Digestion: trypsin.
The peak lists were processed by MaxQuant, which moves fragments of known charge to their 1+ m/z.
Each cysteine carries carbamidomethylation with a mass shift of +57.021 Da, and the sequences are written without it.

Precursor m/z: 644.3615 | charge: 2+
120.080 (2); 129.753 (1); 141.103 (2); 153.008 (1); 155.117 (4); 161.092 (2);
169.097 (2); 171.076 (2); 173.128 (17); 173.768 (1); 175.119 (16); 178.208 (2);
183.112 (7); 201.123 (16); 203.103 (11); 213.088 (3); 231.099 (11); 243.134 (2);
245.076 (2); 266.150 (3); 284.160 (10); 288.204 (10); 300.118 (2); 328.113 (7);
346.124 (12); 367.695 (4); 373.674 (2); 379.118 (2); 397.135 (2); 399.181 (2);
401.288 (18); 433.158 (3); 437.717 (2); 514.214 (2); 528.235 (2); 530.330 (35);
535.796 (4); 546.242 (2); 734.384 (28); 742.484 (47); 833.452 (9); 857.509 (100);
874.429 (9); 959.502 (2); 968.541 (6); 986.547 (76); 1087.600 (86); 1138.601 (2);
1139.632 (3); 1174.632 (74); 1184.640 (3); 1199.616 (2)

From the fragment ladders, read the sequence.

The precursor's neutral mass is 1286.708 Da, given m/z 644.3615 and charge 2+.

y series, C-terminal end first, starting from the mass of water plus a proton (19.018):
y1 175.119: +156.101 = R
y2 288.204: +113.085 = L/I
y3 401.288: +113.084 = L/I
y4 530.330: +129.042 = E
y6 742.484: +212.154 = a mass that would fit L/I + V
y7 857.509: +115.025 = D
y8 986.547: +129.038 = E
y9 1087.600: +101.053 = T
y10 1174.632: +87.032 = S
End of the y ladder to MH+: 113.08 = L/I

The b series goes from the N-terminus, and its starting value is a proton (1.007):
b2 201.123: +200.116 = a mass that would fit L/I + S, or T + V
b 546.242: +345.119 = unidentified residues

Sequence with mass gaps: LSTED(212.154 Da)ELLR. L stands for leucine or isoleucine, which have the same mass.

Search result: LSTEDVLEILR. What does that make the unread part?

The gap of 212.154 is VL, calculated 212.152.
Its calculated mass is 1286.708 Da, and the precursor gives 1286.708.

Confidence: secure, 99%
Explained peaks: y7 857.51, y9 1087.60, y8 986.55, y10 1174.63, y6 742.48, y4 530.33, y3 401.29, a2 173.13, b2 201.12, y1 175.12, TED internal 346.12, TE internal 231.10, TE-CO internal 203.10, b3-H2O 284.16, y2 288.20, b2-H2O 183.11, TED-H2O internal 328.11, y8-H2O 968.54, y9-NH3++ 535.80, TE-H2O internal 213.09, STED internal 433.16, b5-H2O 528.24, LE internal 243.13, ED internal 245.08, b5 546.24